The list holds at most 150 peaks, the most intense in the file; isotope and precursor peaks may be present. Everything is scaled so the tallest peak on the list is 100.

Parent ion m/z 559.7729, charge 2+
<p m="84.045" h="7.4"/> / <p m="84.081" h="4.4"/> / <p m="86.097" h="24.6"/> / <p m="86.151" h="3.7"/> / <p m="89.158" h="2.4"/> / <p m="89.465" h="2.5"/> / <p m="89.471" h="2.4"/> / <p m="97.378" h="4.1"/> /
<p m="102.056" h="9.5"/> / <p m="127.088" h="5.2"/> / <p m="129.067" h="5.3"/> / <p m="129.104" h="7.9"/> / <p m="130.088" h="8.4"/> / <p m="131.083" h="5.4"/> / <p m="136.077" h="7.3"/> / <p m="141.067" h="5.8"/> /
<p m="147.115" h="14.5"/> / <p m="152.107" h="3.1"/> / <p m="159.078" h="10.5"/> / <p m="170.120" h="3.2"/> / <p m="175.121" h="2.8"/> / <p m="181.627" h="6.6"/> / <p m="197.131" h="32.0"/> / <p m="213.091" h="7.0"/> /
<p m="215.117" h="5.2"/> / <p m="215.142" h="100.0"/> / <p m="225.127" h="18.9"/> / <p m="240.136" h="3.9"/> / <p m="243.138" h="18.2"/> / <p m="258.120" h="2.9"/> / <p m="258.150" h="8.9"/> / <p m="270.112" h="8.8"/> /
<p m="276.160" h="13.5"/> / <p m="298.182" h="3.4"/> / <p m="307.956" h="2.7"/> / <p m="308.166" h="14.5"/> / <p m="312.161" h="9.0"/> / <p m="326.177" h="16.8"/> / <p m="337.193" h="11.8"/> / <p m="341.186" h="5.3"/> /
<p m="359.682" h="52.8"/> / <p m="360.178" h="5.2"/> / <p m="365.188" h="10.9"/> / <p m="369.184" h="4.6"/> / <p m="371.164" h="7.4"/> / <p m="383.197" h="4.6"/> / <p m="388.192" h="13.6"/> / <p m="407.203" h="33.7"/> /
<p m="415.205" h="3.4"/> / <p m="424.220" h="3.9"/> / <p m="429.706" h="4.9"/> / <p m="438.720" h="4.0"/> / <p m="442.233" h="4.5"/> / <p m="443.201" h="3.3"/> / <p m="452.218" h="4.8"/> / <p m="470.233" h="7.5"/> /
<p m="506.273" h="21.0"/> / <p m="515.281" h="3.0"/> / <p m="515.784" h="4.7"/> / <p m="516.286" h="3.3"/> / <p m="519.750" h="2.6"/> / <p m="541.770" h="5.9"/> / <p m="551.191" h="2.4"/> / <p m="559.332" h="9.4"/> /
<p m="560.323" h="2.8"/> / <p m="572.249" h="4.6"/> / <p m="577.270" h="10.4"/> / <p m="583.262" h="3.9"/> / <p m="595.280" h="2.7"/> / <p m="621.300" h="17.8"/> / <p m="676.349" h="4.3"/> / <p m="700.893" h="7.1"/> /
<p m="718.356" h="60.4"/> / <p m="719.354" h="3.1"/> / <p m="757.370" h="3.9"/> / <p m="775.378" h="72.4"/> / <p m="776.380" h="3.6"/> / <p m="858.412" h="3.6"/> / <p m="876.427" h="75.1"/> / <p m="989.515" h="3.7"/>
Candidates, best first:
- ELTGPDVMEK | 0.99
Modifications: none
Formula: C47H79N11O18S
Theoretical neutral mass: 1117.5325 Da
Precursor error: -1.1 ppm
Intensity explained: 75%
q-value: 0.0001
Protein match: Protein disulfide-isomerase 2-3 (PDIL2-3, O48773)
Location: 279-288
Protein's organism: Arabidopsis thaliana
Observed mass: 1117.531 Da
Peptide ends: one end was not made by the enzyme
Identified fragments:
* 215.142 = a2
* 876.427 = y8
* 775.378 = y7
* 718.356 = y6
* 359.682 = y6²⁺
* 407.203 = y3
* 86.097 = immonium L/I
* 506.273 = y4
* 225.127 = b2-H2O
* 243.138 = b2
* 621.300 = y5
* 326.177 = b3-H2O
* 147.115 = y1
* 388.192 = y7²⁺
* 276.160 = y2
* 159.078 = int(TG)
* 102.056 = a1
* 312.161 = int(PDV)
* 258.150 = y2-H2O
* 270.112 = int(GPD)
* 130.088 = y1-NH3
* 129.104 = y1-H2O
* 84.045 = immonium E-H2O
* 371.164 = int(TGPD)
* 213.091 = int(PD)
* 141.067 = int(TG-H2O)
* 131.083 = int(TG-CO)
* 369.184 = int(GPDV)
* 572.249 = int(PDVME)
* 383.197 = b4-H2O
* 84.081 = immonium K-NH3
* 438.720 = y8²⁺
* 757.370 = y7-H2O
* 989.515 = y9
* 776.380 = y7+i
* 858.412 = y8-H2O
* 443.201 = int(PDVM)
* 719.354 = y6+i
* 595.280 = b6-H2O

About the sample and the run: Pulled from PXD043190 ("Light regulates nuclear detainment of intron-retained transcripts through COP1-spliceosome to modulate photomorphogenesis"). The sample under study is from Arabidopsis thaliana. Enzyme: trypsin. Mass spectrometer: Orbitrap Fusion. Fragmentation method: HCD.